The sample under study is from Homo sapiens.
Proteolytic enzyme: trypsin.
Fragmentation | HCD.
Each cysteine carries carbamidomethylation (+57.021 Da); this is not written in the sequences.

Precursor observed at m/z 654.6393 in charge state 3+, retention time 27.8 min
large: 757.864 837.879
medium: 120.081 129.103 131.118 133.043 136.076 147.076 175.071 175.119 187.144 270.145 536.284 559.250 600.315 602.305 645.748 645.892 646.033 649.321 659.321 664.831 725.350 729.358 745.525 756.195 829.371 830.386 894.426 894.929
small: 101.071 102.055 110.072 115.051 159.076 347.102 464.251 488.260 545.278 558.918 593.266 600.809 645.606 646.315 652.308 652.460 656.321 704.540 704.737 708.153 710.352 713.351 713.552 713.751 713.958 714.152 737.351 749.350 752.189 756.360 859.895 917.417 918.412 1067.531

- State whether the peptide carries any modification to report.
  None to report.

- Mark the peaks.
  101.071 Imm-Q, 102.055 Imm-E, 133.043 Imm-C(cam), 147.076 a2, 175.071 b2, 175.119 y1, 270.145 b3-18, 347.102 int CGE, 464.251 y7^2, 536.284 y9^2, 558.918 y14^3, 600.315 y10^2, 656.321 y11-17^2, 664.831 y11^2, 729.358 y12^2, 749.350 y13-17^2, 757.864 y13^2, 829.371 y14-17^2, 837.879 y14^2, 894.426 y15^2, 894.929 y15^2 13C

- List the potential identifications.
  SSLCGEEQGSPEELRQR (confidence 99%)